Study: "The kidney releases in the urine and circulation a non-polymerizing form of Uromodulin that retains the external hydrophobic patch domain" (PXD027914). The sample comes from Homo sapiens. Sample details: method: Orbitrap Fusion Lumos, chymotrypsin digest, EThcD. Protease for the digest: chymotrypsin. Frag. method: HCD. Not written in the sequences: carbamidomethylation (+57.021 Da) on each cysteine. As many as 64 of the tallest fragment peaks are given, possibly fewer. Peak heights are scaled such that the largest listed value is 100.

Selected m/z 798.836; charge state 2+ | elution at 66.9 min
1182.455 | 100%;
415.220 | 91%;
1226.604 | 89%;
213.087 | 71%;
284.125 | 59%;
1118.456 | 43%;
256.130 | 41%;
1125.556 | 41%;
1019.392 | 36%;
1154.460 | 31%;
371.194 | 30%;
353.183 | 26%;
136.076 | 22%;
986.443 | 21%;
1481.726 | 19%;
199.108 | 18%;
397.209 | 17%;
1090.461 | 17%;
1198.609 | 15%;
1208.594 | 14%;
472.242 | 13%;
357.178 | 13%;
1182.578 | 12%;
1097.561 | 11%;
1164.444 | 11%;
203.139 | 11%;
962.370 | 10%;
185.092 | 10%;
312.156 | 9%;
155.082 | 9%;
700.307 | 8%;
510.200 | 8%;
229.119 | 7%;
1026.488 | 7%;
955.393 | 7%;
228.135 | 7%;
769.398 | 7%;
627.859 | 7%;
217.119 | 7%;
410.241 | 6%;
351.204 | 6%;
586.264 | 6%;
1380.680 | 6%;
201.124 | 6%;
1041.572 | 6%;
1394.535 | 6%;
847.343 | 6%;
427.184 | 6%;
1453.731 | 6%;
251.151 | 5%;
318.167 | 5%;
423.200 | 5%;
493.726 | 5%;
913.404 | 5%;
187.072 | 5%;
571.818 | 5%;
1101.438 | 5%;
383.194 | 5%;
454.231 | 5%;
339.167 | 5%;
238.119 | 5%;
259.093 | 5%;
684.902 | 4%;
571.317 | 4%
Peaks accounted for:
* 136.076 = immonium Y
* 203.139 = y2+
* 251.151 = b2+
* 284.125 = internal-PDA
* 318.167 = y3+
* 397.209 = y4-H2O+
* 415.220 = y4+
* 423.200 = b4+
* 510.200 = b9++
* 586.264 = b5+
* 700.307 = b6+
* 847.343 = b7+
* 955.393 = b9-CH4SO+
* 962.370 = b8+
* 1019.392 = b9+
* 1118.456 = b10-CH4SO+
* 1154.460 = a10+
* 1164.444 = b10-H2O+
* 1182.455 = b10+
* 1394.535 = b12+
Proposed sequence: HIGDYNM(+15.99)DGYPDAL - very strong
Mods: oxidation on M7 | Formula: C69H97N17O25S | Monoisotopic mass: 1595.6562 Da | Intensity explained: 44% | Backbone bonds with an ion: 10 of 13 | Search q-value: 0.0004 | Neutral mass: 1595.657 Da | Order taken from the database: H1-I2, G3-D4, A13-L14